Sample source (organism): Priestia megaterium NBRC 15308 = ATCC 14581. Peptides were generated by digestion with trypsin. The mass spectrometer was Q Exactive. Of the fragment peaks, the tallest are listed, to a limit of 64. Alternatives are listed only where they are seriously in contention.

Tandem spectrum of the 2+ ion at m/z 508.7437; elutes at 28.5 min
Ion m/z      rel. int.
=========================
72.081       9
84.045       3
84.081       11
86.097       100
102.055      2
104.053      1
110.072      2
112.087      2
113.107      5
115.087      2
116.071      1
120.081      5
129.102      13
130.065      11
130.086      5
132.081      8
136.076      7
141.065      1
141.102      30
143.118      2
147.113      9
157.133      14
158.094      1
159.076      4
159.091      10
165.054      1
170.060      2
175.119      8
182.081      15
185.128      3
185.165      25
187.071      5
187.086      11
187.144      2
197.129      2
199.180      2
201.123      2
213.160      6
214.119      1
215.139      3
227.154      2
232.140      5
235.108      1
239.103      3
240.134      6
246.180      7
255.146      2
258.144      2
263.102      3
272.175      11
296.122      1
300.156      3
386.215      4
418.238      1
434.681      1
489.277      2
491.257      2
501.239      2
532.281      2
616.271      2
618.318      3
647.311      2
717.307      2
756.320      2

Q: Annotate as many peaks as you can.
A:
175.119,y1
272.175,y2
386.215,y3
501.239,y4
616.271,y5
717.307,y6
158.094,y1-NH3
255.146,y2-NH3
86.097,Imm-L/I
112.087,Imm-R-NH3
159.091,Imm-W

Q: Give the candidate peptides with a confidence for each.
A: {"LWTDDNPR": "99%"}

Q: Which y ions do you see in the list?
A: y1, y2, y3, y4, y5 and y6.

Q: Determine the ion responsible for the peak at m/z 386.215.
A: The m/z 386.215 peak is y3, meaning the last 3 residues (NPR), charge 1+.

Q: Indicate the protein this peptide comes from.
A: Cobalamin biosynthesis CobT VWA domain protein (BG04_4477, A0A0B6AJZ1), residues 423 to 430.